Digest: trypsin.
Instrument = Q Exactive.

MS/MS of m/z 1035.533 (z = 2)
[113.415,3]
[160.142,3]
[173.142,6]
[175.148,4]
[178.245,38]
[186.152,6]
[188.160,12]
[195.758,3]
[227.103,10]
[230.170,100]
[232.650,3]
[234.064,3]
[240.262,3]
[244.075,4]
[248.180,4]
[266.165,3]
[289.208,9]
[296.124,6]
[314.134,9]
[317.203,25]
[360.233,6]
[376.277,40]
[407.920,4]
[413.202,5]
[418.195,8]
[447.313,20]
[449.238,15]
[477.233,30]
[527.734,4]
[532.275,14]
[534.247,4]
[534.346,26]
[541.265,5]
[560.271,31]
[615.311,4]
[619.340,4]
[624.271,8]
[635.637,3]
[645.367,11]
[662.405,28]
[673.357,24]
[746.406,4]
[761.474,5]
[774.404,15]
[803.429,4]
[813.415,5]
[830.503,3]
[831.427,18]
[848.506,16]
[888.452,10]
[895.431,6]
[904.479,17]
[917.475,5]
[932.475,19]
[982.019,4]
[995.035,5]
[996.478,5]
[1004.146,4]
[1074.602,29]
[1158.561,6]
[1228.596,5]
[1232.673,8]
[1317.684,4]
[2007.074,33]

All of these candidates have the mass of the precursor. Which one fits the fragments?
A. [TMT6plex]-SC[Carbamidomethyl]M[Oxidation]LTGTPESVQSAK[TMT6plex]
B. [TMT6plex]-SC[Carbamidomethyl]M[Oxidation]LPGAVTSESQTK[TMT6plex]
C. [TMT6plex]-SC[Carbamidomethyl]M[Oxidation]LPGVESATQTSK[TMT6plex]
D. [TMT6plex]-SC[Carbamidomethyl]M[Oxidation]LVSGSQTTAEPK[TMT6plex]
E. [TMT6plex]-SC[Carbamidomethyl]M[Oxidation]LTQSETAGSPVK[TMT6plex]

A ([TMT6plex]-SC[Carbamidomethyl]M[Oxidation]LTGTPESVQSAK[TMT6plex]). Matching the b and y ions to the spectrum gives 13 for A, 4 for B, 4 for C, 4 for D and 5 for E.

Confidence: confident
Matched peaks: 230.170 is whole tag | 289.208 is a1 | 296.124 is int PES-H2O | 314.134 is int PES | 317.203 is b1 | 376.277 is y1 | 413.202 is int PESV | 447.313 is y2 | 449.238 is a2 | 477.233 is b2 | 534.346 is y3 | 541.265 is int PESVQ | 560.271 is b3-CH4SO | 624.271 is b3 | 662.405 is y4 | 673.357 is b4-CH4SO | 761.474 is y5 | 774.404 is b5-CH4SO | 830.503 is y6-H2O | 831.427 is b6-CH4SO | 848.506 is y6 | 895.431 is b6 | 932.475 is b7-CH4SO | 996.478 is b7 | 1074.602 is y8 | 1158.561 is b9-CH4SO | 1232.673 is y10